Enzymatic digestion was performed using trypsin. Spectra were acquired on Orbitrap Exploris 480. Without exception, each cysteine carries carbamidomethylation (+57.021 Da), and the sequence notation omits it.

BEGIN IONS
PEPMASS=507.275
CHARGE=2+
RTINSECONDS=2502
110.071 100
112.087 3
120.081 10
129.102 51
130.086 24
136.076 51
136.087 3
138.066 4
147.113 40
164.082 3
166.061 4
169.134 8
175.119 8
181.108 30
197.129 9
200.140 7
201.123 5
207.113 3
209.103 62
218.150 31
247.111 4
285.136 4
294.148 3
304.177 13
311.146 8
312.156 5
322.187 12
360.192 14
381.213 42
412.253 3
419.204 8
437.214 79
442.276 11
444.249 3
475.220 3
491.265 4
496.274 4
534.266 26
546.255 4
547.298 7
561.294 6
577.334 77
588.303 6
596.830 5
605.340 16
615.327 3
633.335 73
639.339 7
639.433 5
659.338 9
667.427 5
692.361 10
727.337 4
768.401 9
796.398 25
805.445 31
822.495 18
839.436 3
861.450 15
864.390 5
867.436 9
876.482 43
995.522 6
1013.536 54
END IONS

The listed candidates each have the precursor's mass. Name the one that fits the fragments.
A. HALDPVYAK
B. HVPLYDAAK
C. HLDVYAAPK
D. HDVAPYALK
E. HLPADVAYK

HALDPVYAK, option A.

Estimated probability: 99%
Annotation:
110.07: Imm-H
129.10: y1-H2O
130.09: y1-NH3
136.08: Imm-Y
147.11: y1
169.13: int. PV-CO
181.11: a2
197.13: int. PV
200.14: y2-H2O
201.12: y2-NH3
209.10: b2
218.15: y2
304.18: b3-H2O
312.16: int. DPV
322.19: b3
360.19: int. PVY
381.21: y3
419.20: b4-H2O
437.21: b4
475.22: int. DPVY
534.27: b5
577.33: y5
605.34: a6
615.33: b6-H2O
633.34: b6
692.36: y6
768.40: a7
796.40: b7
805.45: y7
839.44: a8
867.44: b8
876.48: y8
1013.54: precursor